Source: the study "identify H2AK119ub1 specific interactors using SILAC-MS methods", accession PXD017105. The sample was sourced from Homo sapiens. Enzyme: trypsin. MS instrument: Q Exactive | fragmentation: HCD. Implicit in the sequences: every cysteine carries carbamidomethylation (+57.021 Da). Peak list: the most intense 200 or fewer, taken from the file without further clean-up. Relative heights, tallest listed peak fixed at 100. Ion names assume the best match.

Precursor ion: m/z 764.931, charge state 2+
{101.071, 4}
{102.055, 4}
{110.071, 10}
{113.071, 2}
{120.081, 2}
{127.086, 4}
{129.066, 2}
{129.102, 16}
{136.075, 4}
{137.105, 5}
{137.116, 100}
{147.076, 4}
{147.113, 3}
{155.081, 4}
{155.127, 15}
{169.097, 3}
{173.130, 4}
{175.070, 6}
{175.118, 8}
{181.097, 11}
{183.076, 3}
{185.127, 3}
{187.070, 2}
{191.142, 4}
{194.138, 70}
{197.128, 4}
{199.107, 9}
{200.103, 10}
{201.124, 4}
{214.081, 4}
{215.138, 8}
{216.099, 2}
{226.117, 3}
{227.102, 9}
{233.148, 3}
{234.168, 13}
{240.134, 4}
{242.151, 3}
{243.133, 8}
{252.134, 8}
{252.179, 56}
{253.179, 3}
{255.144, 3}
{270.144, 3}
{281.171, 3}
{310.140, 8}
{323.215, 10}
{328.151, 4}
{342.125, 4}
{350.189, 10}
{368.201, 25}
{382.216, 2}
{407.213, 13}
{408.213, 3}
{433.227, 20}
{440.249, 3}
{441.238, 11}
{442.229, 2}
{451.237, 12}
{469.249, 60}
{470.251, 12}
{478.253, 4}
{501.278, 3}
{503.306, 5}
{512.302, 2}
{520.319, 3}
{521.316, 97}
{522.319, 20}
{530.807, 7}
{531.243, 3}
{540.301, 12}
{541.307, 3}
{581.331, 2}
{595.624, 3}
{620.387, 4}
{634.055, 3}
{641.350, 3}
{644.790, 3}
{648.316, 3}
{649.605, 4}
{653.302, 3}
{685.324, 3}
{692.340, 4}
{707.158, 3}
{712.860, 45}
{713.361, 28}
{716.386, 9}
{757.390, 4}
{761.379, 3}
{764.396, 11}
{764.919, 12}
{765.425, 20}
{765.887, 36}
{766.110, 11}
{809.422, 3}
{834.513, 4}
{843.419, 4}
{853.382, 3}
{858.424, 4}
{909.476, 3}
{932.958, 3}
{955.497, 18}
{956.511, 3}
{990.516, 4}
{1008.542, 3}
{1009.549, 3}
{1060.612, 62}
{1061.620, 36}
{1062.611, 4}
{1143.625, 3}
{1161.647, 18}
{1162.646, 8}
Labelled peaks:
- imm(E), 102.055
- y1-H2O, 137.116
- a2, 147.076
- y1, 155.127
- int(AP), 169.097
- b2, 175.070
- int(TP-H2O), 181.097
- int(GK[+8.0142]), 194.138
- int(VP), 197.128
- int(TP), 199.107
- b3-H2O, 214.081
- int(TL), 215.138
- int(PE), 227.102
- y2-H2O, 234.168
- int(PTA-H2O), 252.134
- y2, 252.179
- int(PTA), 270.144
- int(SGK[+8.0142]), 281.171
- int(TPE-H2O), 310.140
- y3, 323.215
- int(TPE), 328.151
- b4-H2O, 350.189
- b4, 368.201
- int(SGK[+8.0142]T), 382.216
- b5-H2O, 451.237
- b5, 469.249
- b5 M+1, 470.251
- y5-H2O, 503.306
- y5, 521.316
- y5 M+1, 522.319
- y10++, 530.807
- int(PETLV), 540.301
- int(PETLV) M+1, 541.307
- y11++, 581.331
- y6, 620.387
- y8, 834.513
- b9, 909.476
- b10, 1008.542
- b10 M+1, 1009.549
- y10, 1060.612
- y10 M+1, 1061.620
- y11, 1161.647
- y11 M+1, 1162.646
Possible identities:
1) SSGK[+8.0142]TPETLVPTAPK[+8.0142] [99%]
Calculated monoisotopic mass: 1527.8479 Da; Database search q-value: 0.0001; Observed mass: 1527.847 Da; Order not fixed by the main ion series: G3-K4, P6-E7, T8-L9, P11-T12